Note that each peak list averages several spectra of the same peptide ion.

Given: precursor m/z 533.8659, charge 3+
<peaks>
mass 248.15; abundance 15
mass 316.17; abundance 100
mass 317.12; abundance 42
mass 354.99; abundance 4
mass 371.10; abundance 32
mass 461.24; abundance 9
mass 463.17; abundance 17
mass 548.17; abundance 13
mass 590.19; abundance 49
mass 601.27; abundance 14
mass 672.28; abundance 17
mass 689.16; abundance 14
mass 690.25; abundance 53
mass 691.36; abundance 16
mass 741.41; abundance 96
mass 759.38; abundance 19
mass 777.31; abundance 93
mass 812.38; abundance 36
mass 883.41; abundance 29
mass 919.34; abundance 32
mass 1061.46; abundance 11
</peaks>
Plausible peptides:
1) SVSSC(cam)C(cam)AASTTGDC(cam)H (prob. 0.90)
Formula: C58H94N20O27S3
Calculated monoisotopic mass: 1598.5759 Da
Fragment annotation:
- 316.17: y2
- 548.17: b11-H2O(2+) or b11-NH3(2+)
- 672.28: y6-H2O
- 690.25: y6
- 691.36: y6 isotope
- 759.38: y7-H2O
- 777.31: y7
- 919.34: y9
- 1061.46: y10-H2O

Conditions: Sample origin: Escherichia coli. The fragments were produced by HCD. MS2 resolution: low (0.5 m/z tolerance).